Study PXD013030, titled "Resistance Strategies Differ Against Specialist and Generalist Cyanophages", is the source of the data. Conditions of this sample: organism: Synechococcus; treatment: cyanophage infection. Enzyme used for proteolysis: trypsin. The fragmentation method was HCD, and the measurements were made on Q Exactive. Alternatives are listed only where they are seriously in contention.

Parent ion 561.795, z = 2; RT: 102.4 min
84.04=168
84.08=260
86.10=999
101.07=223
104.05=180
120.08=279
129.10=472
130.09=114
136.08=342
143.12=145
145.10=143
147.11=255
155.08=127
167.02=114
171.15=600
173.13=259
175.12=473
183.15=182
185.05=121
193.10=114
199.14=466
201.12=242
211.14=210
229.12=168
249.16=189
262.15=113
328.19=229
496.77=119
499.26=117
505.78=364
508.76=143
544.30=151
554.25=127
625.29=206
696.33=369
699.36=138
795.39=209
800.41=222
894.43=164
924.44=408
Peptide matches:
* VVEVAAYESR, 99%
Calculated mass: 1121.5717 Da | Intensity explained: 37% | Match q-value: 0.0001 | Observed mass: 1121.575 Da
Fragment assignments:
84.04=168 (imm(E-18))
84.08=260 (?)
86.10=999 (?)
101.07=223 (?)
104.05=180 (?)
120.08=279 (?)
129.10=472 (?)
130.09=114 (?)
136.08=342 (imm(Y))
143.12=145 (?)
145.10=143 (?)
147.11=255 (?)
155.08=127 (?)
167.02=114 (?)
171.15=600 (a2)
173.13=259 (?)
175.12=473 (y1)
183.15=182 (?)
185.05=121 (?)
193.10=114 (?)
199.14=466 (b2)
201.12=242 (?)
211.14=210 (?)
229.12=168 (?)
249.16=189 (?)
262.15=113 (y2)
328.19=229 (b3)
496.77=119 (?)
499.26=117 (?)
505.78=364 (?)
508.76=143 (?)
544.30=151 (?)
554.25=127 (y4)
625.29=206 (y5)
696.33=369 (y6)
699.36=138 (?)
795.39=209 (y7)
800.41=222 (?)
894.43=164 (?)
924.44=408 (y8)